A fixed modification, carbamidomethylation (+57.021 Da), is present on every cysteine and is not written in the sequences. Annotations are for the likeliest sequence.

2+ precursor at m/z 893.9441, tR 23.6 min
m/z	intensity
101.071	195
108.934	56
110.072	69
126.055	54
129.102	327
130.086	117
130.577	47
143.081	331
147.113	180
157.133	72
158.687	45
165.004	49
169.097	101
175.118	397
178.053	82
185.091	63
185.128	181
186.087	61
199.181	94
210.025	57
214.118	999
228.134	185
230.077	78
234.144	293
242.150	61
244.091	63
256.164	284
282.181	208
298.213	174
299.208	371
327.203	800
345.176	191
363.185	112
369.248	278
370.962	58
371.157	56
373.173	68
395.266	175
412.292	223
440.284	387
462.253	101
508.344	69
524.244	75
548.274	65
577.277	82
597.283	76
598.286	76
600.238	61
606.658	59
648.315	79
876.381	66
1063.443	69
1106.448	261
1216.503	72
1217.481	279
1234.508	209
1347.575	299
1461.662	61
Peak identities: 147.113 [y1]; 234.144 [y2]; 363.185 [y3]; 462.253 [y4]; 577.277 [y5]; 648.315 [y6]; 1106.448 [y10]; 1234.508 [y11]; 1347.575 [y12]; 143.081 [b2]; 214.118 [b3]; 327.203 [b4]; 440.284 [b5]; 129.102 [y1-H2O]; 130.086 [y1-NH3]; 345.176 [y3-H2O]; 1216.503 [y11-H2O]; 1217.481 [y11-NH3]; 299.208 [a4]; 412.292 [a5]; 157.133 [internal AL-CO]; 185.128 [internal AL]; 186.087 [internal NA]; 230.077 [internal DN]; 242.150 [internal LQ]; 244.091 [internal QN[Deamidated]]; 256.164 [internal AAL]; 298.213 [internal ALL]; 369.248 [internal AALL]; 101.071 [imm Q]
Assignment: AAALLLQN[Deamidated]DNNADVESK [doubtful, 35%]; AAALLLQNDNN[Deamidated]ADVESK [doubtful, 35%]; AAALLLQNDN[Deamidated]NADVESK [doubtful, 30%]
Precursor neutral mass: 1785.874 Da

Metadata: The sample was obtained from Homo sapiens. Recorded for this sample: run type: fraction series; material: post-mortem brain tissue; clinical group: dementia; fraction: ERLIC fraction 16. Peptides were produced with trypsin as the protease. The spectra were recorded with HCD fragmentation.